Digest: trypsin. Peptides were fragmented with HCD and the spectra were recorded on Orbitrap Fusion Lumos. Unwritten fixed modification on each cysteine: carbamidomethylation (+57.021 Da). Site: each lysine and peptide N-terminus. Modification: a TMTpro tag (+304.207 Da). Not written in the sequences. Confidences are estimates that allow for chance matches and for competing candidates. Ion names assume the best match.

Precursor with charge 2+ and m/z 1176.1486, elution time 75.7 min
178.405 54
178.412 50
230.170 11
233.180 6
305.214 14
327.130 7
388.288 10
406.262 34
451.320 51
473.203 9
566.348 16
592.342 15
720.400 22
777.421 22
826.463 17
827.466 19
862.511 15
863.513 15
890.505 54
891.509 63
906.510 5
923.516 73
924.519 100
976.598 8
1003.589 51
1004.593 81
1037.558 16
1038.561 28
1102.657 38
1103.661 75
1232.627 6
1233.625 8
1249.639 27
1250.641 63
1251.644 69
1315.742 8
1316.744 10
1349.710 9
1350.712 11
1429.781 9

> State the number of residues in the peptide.
Peptide length = 15 residues.

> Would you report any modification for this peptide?
No, there is none to report.

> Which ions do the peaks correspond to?
  451.32 y1 +K
  566.35 y2 +D
  826.46 y4 +PY
  923.52 y5 +P
  1037.56 y6 +N
  1249.64 y8 +PD
  406.26 b1 +T
  592.34 b2 +W
  720.40 b3 +Q
  777.42 b4 +G
  890.51 b5 +L
  1003.59 b6 +I
  1102.66 b7 +V
  862.51 a5
  327.13 internal PDN
  473.20 internal PPYD
  305.21 intact tag
  863.51 a5 isotope

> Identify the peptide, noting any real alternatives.
TWQGLIVPDNPPYDK (high, 99%)